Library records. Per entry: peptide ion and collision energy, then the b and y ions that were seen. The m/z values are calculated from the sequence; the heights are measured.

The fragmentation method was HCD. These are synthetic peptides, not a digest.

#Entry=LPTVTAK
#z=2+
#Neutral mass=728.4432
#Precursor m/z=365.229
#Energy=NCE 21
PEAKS
147.1128[15] [y1] 211.1441[58] [b2] 218.1499[7] [y2] 260.1605[5] [y5(2+)] 308.6869[999] [y6(2+)]
312.1918[5] [b3] 319.1976[29] [y3] 411.2602[2] [b4] 418.2660[28] [y4] 512.3079[2] [b5]
519.3137[206] [y5] 583.3450[3] [b6] 616.3665[423] [y6]

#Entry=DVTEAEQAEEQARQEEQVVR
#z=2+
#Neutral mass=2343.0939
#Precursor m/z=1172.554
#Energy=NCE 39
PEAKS
175.1190[999] [y1] 215.1026[476] [b2] 274.1874[135] [y2] 316.1503[377] [b3] 373.2558[177] [y3]
445.1929[240] [b4] 501.3144[519] [y4] 516.2300[255] [b5] 621.8311[448] [y10(2+)] 630.3569[393] [y5]
645.2726[147] [b6] 686.3524[451] [y11(2+)] 750.8737[48] [y12(2+)] 759.3995[196] [y6] 773.3312[42] [b7]
786.3923[112] [y13(2+)] 850.4215[409] [y14(2+)] 887.4581[365] [y7] 914.9428[127] [y15(2+)] 950.4614[587] [y16(2+)]
1065.5065[128] [y18(2+)] 1115.0408[981] [y19(2+)] 1457.6503[46] [b13] 1714.7515[41] [b15] 1843.7941[50] [b16]

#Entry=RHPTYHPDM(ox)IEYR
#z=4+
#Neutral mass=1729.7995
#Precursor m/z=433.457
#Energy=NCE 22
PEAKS
147.5873[82] [b2(2+)] 175.1190[39] [y1] 219.1152[11] [b5(3+)] 246.6375[11] [b4(2+)] 294.1673[472] [b2]
335.4948[347] [b8(3+)] 338.1823[276] [y2] 384.5066[232] [b9(3+)] 396.6986[379] [b6(2+)] 422.2012[38] [b10(3+)]
465.2154[36] [b11(3+)] 467.2249[200] [y3] 470.2157[817] [y7(2+)] 479.8871[999] [y11(3+)] 492.2677[16] [b4]
502.7385[69] [b8(2+)] 576.2562[243] [b9(2+)] 580.3090[123] [y4] 620.2768[56] [y9(2+)] 632.7982[90] [b10(2+)]
655.3311[187] [b5] 670.8006[80] [y10(2+)] 697.3195[13] [b11(2+)] 719.3270[101] [y11(2+)] 727.3444[126] [y5]
842.3713[41] [y6] 939.4241[51] [y7]

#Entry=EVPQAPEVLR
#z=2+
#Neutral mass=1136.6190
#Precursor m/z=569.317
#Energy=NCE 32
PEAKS
175.1190[105] [y1] 229.1183[55] [b2] 288.2030[16] [y2] 307.1870[49] [y5(2+)] 326.1711[15] [b3]
342.7056[8] [y6(2+)] 387.2714[59] [y3] 406.7349[13] [y7(2+)] 455.2613[999] [y8(2+)] 504.7955[8] [y9(2+)]
516.3140[23] [y4] 613.3668[737] [y5] 622.3195[18] [b6] 684.4039[846] [y6] 812.4625[295] [y7]
909.5153[600] [y8]

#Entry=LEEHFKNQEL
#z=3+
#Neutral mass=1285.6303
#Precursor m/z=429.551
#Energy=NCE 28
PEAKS
132.1019[999] [y1] 243.1339[860] [b2] 261.1445[72] [y2] 449.7245[254] [b7(2+)] 458.2378[628] [y7(2+)]
509.2354[215] [b4] 513.7538[339] [b8(2+)] 522.7591[307] [y8(2+)] 578.2751[992] [b9(2+)] 587.2804[761] [y9(2+)]
631.3409[224] [y5] 656.3038[182] [b5] 778.4094[392] [y6]

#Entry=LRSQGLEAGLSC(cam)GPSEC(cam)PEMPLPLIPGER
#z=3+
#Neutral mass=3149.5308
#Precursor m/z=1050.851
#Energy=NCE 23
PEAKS
175.1190[40] [y1] 357.2245[22] [b3] 391.2320[101] [y7(2+)] 458.2358[999] [y4] 496.3004[79] [y9(2+)]
561.8206[30] [y10(2+)] 571.3198[78] [y5] 674.8683[145] [y12(2+)] 754.8836[98] [y13(2+)] 781.4567[310] [y7]
821.8963[38] [b16(2+)] 901.9116[111] [b17(2+)] 911.4473[62] [y16(2+)] 939.9581[29] [y17(2+)] 991.5935[473] [y9]
1014.9593[113] [b19(2+)] 1019.9734[66] [y18(2+)] 1080.4796[139] [b20(2+)] 1112.6058[124] [b11] 1122.6340[35] [y10]
1272.6365[91] [b12] 1290.6163[33] [b24(2+)] 1329.6580[66] [b13] 1348.7294[261] [y12] 1508.7600[45] [y13]
1642.7854[44] [b16]

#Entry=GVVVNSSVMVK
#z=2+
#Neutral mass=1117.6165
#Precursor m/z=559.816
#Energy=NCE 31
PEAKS
147.1128[131] [y1] 157.0972[349] [b2] 246.1812[102] [y2] 256.1656[579] [b3] 355.2340[36] [b4]
377.2217[157] [y3] 432.2364[24] [y8(2+)] 476.2901[49] [y4] 481.7706[17] [y9(2+)] 563.3221[89] [y5]
650.3542[249] [y6] 764.3971[999] [y7] 863.4655[837] [y8] 873.4499[23] [b9] 962.5339[306] [y9]

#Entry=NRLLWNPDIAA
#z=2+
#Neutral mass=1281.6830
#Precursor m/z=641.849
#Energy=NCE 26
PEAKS
161.0921[217] [y2] 271.1513[27] [b2] 274.1761[32] [y3] 384.2354[18] [b3] 399.2245[64] [b6(2+)]
447.7509[19] [b7(2+)] 486.2558[177] [y5] 497.3195[136] [b4] 505.2643[281] [b8(2+)] 561.8063[140] [b9(2+)]
597.3250[100] [b10(2+)] 600.2988[47] [y6] 683.3987[270] [b5] 797.4417[779] [b6] 1009.5214[999] [b8]
1122.6055[319] [b9]

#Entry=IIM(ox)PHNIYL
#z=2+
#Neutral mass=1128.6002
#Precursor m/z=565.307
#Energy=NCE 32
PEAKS
132.1019[348] [y1] 227.1754[664] [b2] 295.1652[764] [y2] 304.6649[14] [b5(2+)] 361.6863[706] [b6(2+)]
374.2108[355] [b3] 418.2284[207] [b7(2+)] 508.7653[20] [y8(2+)] 522.2922[24] [y4] 608.3225[111] [b5]
659.3511[553] [y5] 722.3654[999] [b6] 756.4039[422] [y6] 835.4495[774] [b7] 903.4393[304] [y7]
998.5128[134] [b8] 1016.5234[118] [y8]

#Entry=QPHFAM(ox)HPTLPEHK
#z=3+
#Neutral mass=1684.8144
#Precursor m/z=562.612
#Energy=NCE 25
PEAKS
147.1128[200] [y1] 284.1717[288] [y2] 411.2294[999] [y7(2+)] 433.1923[58] [b7(2+)] 510.2671[181] [y4]
553.2766[155] [y9(2+)] 581.2831[51] [b5] 588.7845[63] [b10(2+)] 588.7952[63] [y10(2+)] 623.3511[72] [y5]
662.3293[227] [y11(2+)] 701.8323[43] [b12(2+)] 730.8588[568] [y12(2+)] 770.3617[71] [b13(2+)] 821.4516[293] [y7]

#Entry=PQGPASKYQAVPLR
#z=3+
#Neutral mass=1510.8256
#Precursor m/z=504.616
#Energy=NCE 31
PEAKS
175.1190[298] [y1] 193.1315[48] [y3(2+)] 226.1186[561] [b2] 283.1401[180] [b3] 380.1928[62] [b4]
385.2558[496] [y3] 451.2299[124] [b5] 484.3242[180] [y4] 487.7927[66] [y8(2+)] 531.3087[149] [y9(2+)]
555.3613[385] [y5] 564.2958[59] [b11(2+)] 615.3537[310] [y11(2+)] 643.8644[999] [y12(2+)] 666.3569[158] [b7]
683.4199[235] [y6] 707.8937[177] [y13(2+)] 846.4832[225] [y7]

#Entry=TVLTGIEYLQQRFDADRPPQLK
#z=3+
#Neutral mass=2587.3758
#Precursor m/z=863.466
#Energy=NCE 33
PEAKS
147.1128[43] [y1] 201.1234[794] [b2] 314.2074[109] [b3] 415.2551[35] [b4] 462.7667[22] [y8(2+)]
472.2766[29] [b5] 582.3610[163] [y5] 671.8649[31] [y11(2+)] 735.8942[63] [y12(2+)] 738.4621[328] [y6]
775.4223[21] [b13(2+)] 799.9235[86] [y13(2+)] 856.4656[131] [y14(2+)] 924.5261[177] [y8] 937.9972[344] [y15(2+)]
1002.5185[555] [y16(2+)] 1039.5531[23] [y9] 1059.0605[187] [y17(2+)] 1087.5713[870] [y18(2+)] 1138.0951[999] [y19(2+)]
1186.6215[155] [y10] 1194.6372[856] [y20(2+)] 1244.1714[23] [y21(2+)]

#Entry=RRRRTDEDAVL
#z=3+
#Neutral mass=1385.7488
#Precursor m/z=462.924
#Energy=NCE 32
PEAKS
132.1019[436] [y1] 231.1703[108] [y2] 313.2095[121] [b2] 421.2468[233] [b6(2+)] 543.2816[490] [b8(2+)]
578.8001[999] [b9(2+)] 628.3344[335] [b10(2+)]

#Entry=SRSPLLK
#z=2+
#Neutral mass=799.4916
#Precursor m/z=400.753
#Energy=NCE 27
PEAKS
147.1128[690] [y1] 214.6162[41] [b4(2+)] 244.1404[31] [b2] 260.1969[209] [y2] 271.1583[9] [b5(2+)]
331.1725[57] [b3] 428.2252[10] [b4] 470.3337[9] [y4] 541.3093[999] [b5] 557.3657[45] [y5]
654.3933[837] [b6]